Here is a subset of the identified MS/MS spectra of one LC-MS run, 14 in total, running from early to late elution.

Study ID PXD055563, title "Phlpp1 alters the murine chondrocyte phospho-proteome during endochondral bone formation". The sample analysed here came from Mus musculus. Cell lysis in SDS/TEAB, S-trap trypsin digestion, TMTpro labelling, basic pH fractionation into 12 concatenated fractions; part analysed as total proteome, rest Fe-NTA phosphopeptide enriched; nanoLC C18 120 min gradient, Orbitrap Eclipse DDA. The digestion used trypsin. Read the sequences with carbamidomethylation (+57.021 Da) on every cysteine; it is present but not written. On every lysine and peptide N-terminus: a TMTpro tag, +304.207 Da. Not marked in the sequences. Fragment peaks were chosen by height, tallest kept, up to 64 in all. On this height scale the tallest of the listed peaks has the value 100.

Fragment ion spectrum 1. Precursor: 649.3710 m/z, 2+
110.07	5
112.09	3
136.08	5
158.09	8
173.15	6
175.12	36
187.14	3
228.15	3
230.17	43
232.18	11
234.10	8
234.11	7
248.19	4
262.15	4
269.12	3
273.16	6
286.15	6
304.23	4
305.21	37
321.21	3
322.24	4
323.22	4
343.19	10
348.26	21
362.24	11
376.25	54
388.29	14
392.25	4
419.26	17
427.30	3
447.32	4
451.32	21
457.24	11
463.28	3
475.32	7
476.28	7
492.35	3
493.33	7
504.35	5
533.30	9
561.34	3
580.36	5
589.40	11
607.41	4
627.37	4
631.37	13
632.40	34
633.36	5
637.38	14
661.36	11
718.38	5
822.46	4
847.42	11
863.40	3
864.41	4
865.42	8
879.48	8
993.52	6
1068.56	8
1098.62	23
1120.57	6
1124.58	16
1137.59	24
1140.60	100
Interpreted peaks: 305.21: tag ion, 419.26: b1, 451.32: y1, 476.28: b2, 533.30: b3, 580.36: y2, 633.36: a4, 637.38: y3, 661.36: b4, 718.38: b5, 822.46: y5, 847.42: b6, 879.48: y6
Candidate sequences: {"NGGQGEK": "90%"}
Modified residues: only the fixed ones
Elemental formula: C42[13C]14H94N12[15N]4O18
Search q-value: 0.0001
Protein: Collagen, type IX, alpha 3 (Col9a3, A2ACT7)
Position in protein: 320-326
Measured neutral mass: 1296.727 Da

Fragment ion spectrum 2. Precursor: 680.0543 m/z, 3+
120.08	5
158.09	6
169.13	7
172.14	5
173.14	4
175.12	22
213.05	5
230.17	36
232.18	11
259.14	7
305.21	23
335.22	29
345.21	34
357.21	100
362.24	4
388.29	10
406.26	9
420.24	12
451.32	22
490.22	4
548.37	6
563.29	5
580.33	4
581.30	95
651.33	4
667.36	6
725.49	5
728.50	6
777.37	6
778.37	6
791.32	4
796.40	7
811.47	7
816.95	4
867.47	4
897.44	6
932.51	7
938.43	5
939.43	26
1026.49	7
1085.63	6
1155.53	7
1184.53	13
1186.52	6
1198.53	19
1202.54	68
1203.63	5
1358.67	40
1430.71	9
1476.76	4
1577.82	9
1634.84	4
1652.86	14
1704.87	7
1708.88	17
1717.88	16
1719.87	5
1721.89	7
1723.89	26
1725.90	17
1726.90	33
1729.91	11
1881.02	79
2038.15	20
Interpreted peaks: 305.21: tag ion, 406.26: b1, 451.32: y1, 580.33: b3, 667.36: b4, 796.40: b5, 816.95: y9(2+), 897.44: b6, 1026.49: b7, 1155.53: b8, 2038.15: prec
Candidate sequences: {"TSSSETEEKK": "90%"}
Modified residues: only the fixed ones
Elemental formula: C68[13C]21H151N15[15N]6O31
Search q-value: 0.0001
Protein: CD2-associated protein (Cd2ap, Q9JLQ0)
Position in protein: 231-240
Measured neutral mass: 2037.141 Da

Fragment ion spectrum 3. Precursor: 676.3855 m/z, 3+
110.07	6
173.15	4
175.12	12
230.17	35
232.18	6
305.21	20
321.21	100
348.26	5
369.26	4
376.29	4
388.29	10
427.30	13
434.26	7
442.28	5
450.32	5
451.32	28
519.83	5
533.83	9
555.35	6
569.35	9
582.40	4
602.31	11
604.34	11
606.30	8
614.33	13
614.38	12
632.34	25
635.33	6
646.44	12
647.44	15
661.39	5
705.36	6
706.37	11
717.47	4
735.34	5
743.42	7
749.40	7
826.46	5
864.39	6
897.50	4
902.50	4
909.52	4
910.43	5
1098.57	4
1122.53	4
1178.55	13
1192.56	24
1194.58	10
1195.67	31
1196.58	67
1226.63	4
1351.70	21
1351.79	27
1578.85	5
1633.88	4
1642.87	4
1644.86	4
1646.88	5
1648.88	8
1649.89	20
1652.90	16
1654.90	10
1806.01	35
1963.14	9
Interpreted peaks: 305.21: tag ion, 369.26: b1(2+), 451.32: y1, 533.83: b4(2+), 569.35: b5(2+), 614.38: y2, 743.42: y3, 826.46: y4-64, 897.50: y5-64, 1098.57: y7-64, 1226.63: y8-64
Candidate sequences: {"KQSNAM[+15.9949]EYK": "90%"}
Modified residues: oxidation on M6
Elemental formula: C70[13C]21H150N16[15N]6O26S
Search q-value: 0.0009
Protein: Calnexin (Canx, P35564)
Position in protein: 508-516
Measured neutral mass: 2026.135 Da

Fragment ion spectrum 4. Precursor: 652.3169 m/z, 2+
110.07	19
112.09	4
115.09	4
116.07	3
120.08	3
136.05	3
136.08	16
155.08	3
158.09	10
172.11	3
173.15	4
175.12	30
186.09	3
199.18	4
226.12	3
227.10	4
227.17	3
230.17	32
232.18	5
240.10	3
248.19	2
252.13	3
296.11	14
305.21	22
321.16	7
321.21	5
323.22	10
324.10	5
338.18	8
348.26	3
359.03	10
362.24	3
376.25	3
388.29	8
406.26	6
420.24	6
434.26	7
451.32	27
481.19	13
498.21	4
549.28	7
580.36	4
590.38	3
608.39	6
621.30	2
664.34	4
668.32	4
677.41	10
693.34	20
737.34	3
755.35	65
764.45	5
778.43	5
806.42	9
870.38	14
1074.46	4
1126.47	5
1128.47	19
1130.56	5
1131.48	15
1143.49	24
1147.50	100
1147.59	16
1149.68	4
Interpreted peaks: 112.09: immonium R-17, 136.08: immonium Y, 158.09: y1-17, 175.12: y1, 305.21: tag ion, 321.16: y2-17, 338.18: y2, 406.26: a1, 434.26: b1, 481.19: y3-17, 498.21: y3, 549.28: b2, 668.32: y5, 693.34: b4, 737.34: y6-18, 755.35: y6, 778.43: a5, 806.42: b5, 870.38: y7
Candidate sequences: {"EDSGICYR": "99%"}
Modified residues: only the fixed ones
Elemental formula: C48[13C]7H87N13[15N]2O19S
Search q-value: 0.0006
Protein: ATP-dependent RNA helicase DHX33 (Dhx33, Q80VY9)
Position in protein: 400-407
Measured neutral mass: 1302.619 Da

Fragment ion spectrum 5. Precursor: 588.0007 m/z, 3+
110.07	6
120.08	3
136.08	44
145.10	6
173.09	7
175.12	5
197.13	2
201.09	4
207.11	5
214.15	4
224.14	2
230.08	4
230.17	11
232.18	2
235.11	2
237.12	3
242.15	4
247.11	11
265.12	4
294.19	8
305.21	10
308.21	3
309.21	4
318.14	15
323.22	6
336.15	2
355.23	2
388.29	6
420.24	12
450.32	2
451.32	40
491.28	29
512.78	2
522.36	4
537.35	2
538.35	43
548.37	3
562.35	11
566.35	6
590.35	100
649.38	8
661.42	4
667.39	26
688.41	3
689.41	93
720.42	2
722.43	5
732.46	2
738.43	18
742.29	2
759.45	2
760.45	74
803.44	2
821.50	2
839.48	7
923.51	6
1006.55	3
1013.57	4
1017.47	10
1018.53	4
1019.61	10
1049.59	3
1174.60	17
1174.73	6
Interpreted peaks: 136.08: immonium Y, 145.10: internal TA-28, 173.09: internal TA, 201.09: internal AE, 207.11: internal AY-28, 235.11: internal AY, 237.12: internal YT-28, 247.11: internal YT-18, 265.12: internal YT, 305.21: tag ion, 318.14: internal AYT-18, 336.15: internal AYT, 420.24: b1, 451.32: y1, 491.28: b2, 538.35: y2, 562.35: a3, 590.35: b3, 649.38: y3-18, 661.42: a4, 667.39: y3, 689.41: b4, 720.42: y4-18, 732.46: a5, 738.43: y4, 760.45: b5, 839.48: y5, 923.51: b6, 1006.55: b7-18
Candidate sequences: {"DAVVAYTAESK": "99%"}
Modified residues: only the fixed ones
Elemental formula: C66[13C]14H130N14[15N]4O25
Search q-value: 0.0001
Protein: Solute carrier family 12 member 2 (Slc12a2, P55012)
Position in protein: 263-273
Measured neutral mass: 1760.980 Da

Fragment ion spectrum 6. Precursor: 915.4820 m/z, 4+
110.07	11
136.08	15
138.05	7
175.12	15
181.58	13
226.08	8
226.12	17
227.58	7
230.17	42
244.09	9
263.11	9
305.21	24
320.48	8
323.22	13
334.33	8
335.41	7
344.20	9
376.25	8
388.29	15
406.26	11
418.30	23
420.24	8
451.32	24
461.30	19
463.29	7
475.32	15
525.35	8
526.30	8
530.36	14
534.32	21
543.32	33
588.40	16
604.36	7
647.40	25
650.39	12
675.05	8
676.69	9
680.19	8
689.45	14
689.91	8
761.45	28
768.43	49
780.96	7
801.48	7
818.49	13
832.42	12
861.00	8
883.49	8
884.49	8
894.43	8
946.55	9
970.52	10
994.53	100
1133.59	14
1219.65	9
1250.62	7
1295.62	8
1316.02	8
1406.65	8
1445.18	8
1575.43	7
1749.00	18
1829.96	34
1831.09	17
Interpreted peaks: 175.12: y1, 226.12: internal PGA, 305.21: tag ion, 418.30: b1, 475.32: b2, 526.30: y5-17, 543.32: y5, 588.40: b3, 689.45: b4, 768.43: y7, 818.49: b5, 946.55: b6, 994.53: y9, 1219.65: b9, 1749.00: b11, 1829.96: prec(2+)
Candidate sequences: {"LGLTEQASDPKPGASTEGSTEPEPQPLTGR": "90%"}
Modified residues: only the fixed ones
Elemental formula: C144[13C]14H258N38[15N]4O56
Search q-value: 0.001
Protein: Telomeric repeat-binding factor 2-interacting protein 1 (Terf2ip, Q91VL8)
Position in protein: 101-130
Measured neutral mass: 3657.899 Da

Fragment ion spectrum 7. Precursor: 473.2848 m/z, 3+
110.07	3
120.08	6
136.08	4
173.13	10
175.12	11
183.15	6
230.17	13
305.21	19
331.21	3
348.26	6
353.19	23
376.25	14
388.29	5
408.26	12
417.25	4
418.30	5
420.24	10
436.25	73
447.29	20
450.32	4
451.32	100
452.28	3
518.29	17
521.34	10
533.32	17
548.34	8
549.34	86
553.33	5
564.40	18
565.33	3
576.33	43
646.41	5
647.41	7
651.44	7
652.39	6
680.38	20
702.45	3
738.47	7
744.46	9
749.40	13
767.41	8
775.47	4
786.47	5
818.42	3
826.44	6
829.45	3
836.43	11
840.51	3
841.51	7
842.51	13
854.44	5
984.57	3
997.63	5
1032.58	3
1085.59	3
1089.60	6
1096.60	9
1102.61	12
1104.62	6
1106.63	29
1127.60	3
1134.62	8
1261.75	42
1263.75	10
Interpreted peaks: 305.21: tag ion, 408.26: a1, 436.25: b1, 451.32: y1, 521.34: a2, 549.34: b2, 564.40: y2, 651.44: y3, 652.39: a3, 680.38: b3, 738.47: y4, 749.40: b4-18, 767.41: b4, 836.43: b5-18, 854.44: b5
Candidate sequences: {"MLMSSIK": "99%"}
Modified residues: only the fixed ones
Elemental formula: C50[13C]14H114N10[15N]4O16S2
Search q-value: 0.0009
Protein: Inositol monophosphatase 1 (Impa1, O55023)
Position in protein: 53-59
Measured neutral mass: 1416.833 Da

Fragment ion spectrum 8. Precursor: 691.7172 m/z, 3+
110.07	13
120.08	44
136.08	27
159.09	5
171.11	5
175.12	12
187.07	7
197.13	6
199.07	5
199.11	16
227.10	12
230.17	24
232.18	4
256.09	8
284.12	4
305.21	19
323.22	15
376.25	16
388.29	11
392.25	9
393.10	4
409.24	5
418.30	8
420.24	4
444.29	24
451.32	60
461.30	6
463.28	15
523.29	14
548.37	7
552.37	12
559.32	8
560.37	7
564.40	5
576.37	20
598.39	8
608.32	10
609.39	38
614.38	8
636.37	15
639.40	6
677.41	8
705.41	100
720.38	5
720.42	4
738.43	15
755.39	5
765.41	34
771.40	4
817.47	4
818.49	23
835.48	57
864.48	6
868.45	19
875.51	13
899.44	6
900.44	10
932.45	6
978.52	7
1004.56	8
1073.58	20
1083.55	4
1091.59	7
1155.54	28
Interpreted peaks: 120.08: immonium F, 171.11: internal IG, 187.07: internal GE, 199.11: internal PE-28, 227.10: internal PE, 284.12: internal PEG, 305.21: tag ion, 376.25: b1, 409.24: y5-18(2+), 451.32: y1, 463.28: b2, 548.37: a3, 552.37: y2, 576.37: b3, 609.39: y3, 677.41: a4, 705.41: b4, 720.42: y4-18, 738.43: y4, 817.47: y5-18, 818.49: b5, 835.48: y5, 875.51: b6, 1004.56: b7, 1073.58: b8-18, 1091.59: b8
Candidate sequences: {"ASLEIGESFPEGTK": "99%"}
Modified residues: only the fixed ones
Elemental formula: C80[13C]14H151N17[15N]4O30
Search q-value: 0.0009
Protein: Unconventional myosin-IXb (Myo9b, Q9QY06)
Position in protein: 1174-1187
Measured neutral mass: 2072.130 Da

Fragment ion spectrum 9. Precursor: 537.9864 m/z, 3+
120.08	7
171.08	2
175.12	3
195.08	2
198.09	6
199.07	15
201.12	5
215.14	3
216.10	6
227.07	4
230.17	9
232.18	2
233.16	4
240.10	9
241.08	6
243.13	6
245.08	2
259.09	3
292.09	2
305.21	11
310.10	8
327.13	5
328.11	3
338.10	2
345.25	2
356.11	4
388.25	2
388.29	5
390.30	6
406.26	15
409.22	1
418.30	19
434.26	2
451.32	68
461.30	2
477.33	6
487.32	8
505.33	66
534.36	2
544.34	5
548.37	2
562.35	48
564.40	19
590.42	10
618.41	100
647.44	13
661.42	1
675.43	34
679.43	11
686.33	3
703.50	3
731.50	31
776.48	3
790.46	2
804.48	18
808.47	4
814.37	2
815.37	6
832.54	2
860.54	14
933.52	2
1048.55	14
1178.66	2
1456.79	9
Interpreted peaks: 215.14: internal LE-28, 227.07: internal ED-18, 241.08: internal EE-18, 243.13: internal LE, 245.08: internal ED, 259.09: internal EE, 305.21: tag ion, 390.30: a1, 418.30: b1, 451.32: y1, 477.33: a2, 487.32: b2-18, 505.33: b2, 534.36: a3, 544.34: b3-18, 562.35: b3, 564.40: y2, 647.44: a4, 661.42: y3-18, 675.43: b4, 679.43: y3, 776.48: a5, 790.46: y4-18, 804.48: b5, 808.47: y4, 933.52: b6, 1048.55: b7
Candidate sequences: {"ISGLEEDLK": "99%"}
Modified residues: only the fixed ones
Elemental formula: C59[13C]14H124N12[15N]4O23
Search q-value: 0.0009
Protein: Rho-associated protein kinase 2 (Rock2, P70336)
Position in protein: 648-656
Measured neutral mass: 1610.937 Da

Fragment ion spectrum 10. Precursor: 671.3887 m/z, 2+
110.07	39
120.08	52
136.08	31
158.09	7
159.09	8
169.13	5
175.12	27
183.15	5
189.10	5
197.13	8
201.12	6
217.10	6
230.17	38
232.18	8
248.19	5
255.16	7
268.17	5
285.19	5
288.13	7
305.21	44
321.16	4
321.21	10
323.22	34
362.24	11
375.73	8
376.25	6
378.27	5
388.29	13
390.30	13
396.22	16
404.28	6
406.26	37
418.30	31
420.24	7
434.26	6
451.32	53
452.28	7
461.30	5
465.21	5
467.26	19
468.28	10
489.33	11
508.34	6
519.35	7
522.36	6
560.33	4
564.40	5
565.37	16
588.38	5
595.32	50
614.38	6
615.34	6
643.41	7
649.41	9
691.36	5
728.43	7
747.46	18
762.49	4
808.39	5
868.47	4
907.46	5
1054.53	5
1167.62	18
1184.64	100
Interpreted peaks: 136.08: immonium Y, 158.09: y1-17, 175.12: y1, 305.21: tag ion, 321.16: y2-17, 378.27: a1, 406.26: b1, 465.21: y4-17, 519.35: b2, 595.32: y5, 747.46: b4
Candidate sequences: {"TLLDISGYR": "98%"}
Modified residues: only the fixed ones
Elemental formula: C54[13C]7H101N13[15N]2O18
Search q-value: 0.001
Measured neutral mass: 1340.763 Da

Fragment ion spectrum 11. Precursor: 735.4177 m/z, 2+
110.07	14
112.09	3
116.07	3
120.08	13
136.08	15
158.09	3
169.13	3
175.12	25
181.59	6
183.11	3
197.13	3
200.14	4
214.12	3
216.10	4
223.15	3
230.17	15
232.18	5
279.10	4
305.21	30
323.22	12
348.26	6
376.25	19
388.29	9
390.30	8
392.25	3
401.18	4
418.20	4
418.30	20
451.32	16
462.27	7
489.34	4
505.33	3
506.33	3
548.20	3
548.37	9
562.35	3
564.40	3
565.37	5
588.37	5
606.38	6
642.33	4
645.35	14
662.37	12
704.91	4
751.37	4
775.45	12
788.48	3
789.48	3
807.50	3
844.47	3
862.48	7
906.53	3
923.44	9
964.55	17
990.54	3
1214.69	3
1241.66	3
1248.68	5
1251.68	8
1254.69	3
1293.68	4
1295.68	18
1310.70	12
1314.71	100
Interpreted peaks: 112.09: immonium R-17, 120.08: immonium F, 158.09: y1-17, 175.12: y1, 305.21: tag ion, 392.25: b1, 401.18: y3-17, 418.20: y3, 505.33: b2, 588.37: b3-18, 606.38: b3, 751.37: y6, 788.48: b5-18
Candidate sequences: {"SLTLSFVNER": "90%"}
Modified residues: only the fixed ones
Elemental formula: C59[13C]7H109N15[15N]2O20
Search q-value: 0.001
Protein: Leucine zipper protein 1 (Luzp1, Q8R4U7)
Position in protein: 188-197
Measured neutral mass: 1468.821 Da

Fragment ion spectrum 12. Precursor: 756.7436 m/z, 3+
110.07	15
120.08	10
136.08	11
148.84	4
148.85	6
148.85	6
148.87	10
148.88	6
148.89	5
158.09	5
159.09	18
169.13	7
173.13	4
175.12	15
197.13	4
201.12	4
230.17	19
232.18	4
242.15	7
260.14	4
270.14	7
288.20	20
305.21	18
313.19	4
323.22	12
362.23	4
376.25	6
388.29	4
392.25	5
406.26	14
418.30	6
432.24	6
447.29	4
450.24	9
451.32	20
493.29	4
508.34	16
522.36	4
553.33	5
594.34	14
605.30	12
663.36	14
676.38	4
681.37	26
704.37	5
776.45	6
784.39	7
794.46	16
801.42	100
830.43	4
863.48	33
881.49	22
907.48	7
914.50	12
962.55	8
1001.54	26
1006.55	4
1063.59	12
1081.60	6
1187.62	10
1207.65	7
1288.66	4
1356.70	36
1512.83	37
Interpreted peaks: 158.09: y1-17, 159.09: immonium W, 169.13: internal PV-28, 173.13: internal SL-28, 175.12: y1, 197.13: internal PV, 201.12: internal SL, 305.21: tag ion, 392.25: b1, 493.29: b2, 594.34: b3, 605.30: y5, 663.36: b4-18, 681.37: b4, 704.37: y6, 776.45: b5-18, 784.39: y7-17, 794.46: b5, 801.42: y7, 863.48: b6-18, 881.49: b6, 914.50: y8, 962.55: b7-18, 1001.54: y9, 1063.59: b8-18, 1081.60: b8, 1187.62: y10, 1288.66: y11
Candidate sequences: {"STTSLSVTWSIPVSQQSR": "99%"}
Modified residues: only the fixed ones
Elemental formula: C92[13C]7H163N25[15N]2O33
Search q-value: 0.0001
Protein: Ephrin type-A receptor 2 (Epha2, Q03145)
Position in protein: 449-466
Measured neutral mass: 2267.209 Da

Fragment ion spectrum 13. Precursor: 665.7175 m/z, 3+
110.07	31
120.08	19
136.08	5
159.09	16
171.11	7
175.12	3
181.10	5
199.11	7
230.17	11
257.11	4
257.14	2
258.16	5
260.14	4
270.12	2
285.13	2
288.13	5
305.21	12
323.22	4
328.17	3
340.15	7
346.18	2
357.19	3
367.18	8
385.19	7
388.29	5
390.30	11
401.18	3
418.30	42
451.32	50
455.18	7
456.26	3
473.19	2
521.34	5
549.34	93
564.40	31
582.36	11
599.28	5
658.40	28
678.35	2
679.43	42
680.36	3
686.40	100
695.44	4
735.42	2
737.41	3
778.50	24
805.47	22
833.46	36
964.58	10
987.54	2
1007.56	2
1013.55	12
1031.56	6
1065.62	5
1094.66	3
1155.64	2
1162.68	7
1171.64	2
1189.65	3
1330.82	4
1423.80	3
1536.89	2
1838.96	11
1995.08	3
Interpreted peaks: 110.07: immonium H, 120.08: immonium F, 159.09: immonium W, 171.11: internal PT-28, 181.10: internal PT-18, 199.11: internal PT, 257.14: internal HF-28, 260.14: internal TW-28, 270.12: internal TW-18, 285.13: internal HF, 288.13: internal TW, 305.21: tag ion, 328.17: internal FPT-18, 346.18: internal FPT, 367.18: internal PTW-18, 385.19: internal PTW, 390.30: a1, 401.18: internal WVD, 418.30: b1, 451.32: y1, 521.34: a2, 549.34: b2, 564.40: y2, 599.28: internal PTWVD, 658.40: a3, 679.43: y3, 686.40: b3, 778.50: y4, 805.47: a4, 833.46: b4, 964.58: y5, 1013.55: b6-18, 1031.56: b6, 1065.62: y6, 1162.68: y7
Candidate sequences: {"IMHFPTWVDLK": "99%"}
Modified residues: only the fixed ones
Elemental formula: C83[13C]14H149N17[15N]4O21S
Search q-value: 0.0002
Protein: ATP-dependent RNA helicase DDX1 (Ddx1, Q91VR5)
Position in protein: 422-432
Measured neutral mass: 1994.131 Da

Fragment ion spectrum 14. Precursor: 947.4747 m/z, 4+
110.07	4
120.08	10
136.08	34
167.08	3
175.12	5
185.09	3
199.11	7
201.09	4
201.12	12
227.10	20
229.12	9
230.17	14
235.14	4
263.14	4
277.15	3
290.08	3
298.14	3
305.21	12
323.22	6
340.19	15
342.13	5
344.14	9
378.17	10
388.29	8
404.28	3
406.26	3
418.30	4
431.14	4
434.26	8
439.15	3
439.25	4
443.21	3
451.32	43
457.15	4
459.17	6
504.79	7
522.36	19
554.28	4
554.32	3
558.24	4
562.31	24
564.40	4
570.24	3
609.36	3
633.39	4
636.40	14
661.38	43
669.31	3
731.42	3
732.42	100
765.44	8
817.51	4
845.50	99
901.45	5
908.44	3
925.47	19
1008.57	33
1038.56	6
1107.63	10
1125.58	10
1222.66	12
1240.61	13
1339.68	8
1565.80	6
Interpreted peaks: 136.08: immonium Y, 199.11: internal PE-28, 201.09: internal AE, 201.12: internal SI, 227.10: internal PE, 229.12: internal DL, 235.14: internal YV-28, 263.14: internal YV, 277.15: internal LY, 290.08: internal CE, 305.21: tag ion, 340.19: internal PEL, 342.13: internal DPE, 344.14: internal DLD, 378.17: internal YVD, 406.26: a1, 431.14: internal AEDD, 434.26: b1, 439.25: internal PELV, 443.21: internal VDLD, 451.32: y1, 457.15: internal EDDP, 459.17: internal DLDD, 522.36: y2, 554.28: internal PELVD, 562.31: b2, 633.39: a3, 636.40: y3, 661.38: b3, 732.42: b4, 765.44: y4, 817.51: a5, 845.50: b5, 908.44: y5-17, 925.47: y5, 1008.57: b6, 1038.56: y6, 1107.63: b7, 1125.58: y7, 1222.66: b8, 1240.61: y8, 1339.68: y9, 1565.80: b11
Candidate sequences: {"EQVALYVDLDDIAEDDPELVDSICENAK": "99%"}
Modified residues: only the fixed ones
Elemental formula: C151[13C]14H262N34[15N]4O60S
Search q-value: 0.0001
Protein: DNA replication licensing factor MCM7 (Mcm7, Q61881)
Position in protein: 44-71
Measured neutral mass: 3785.870 Da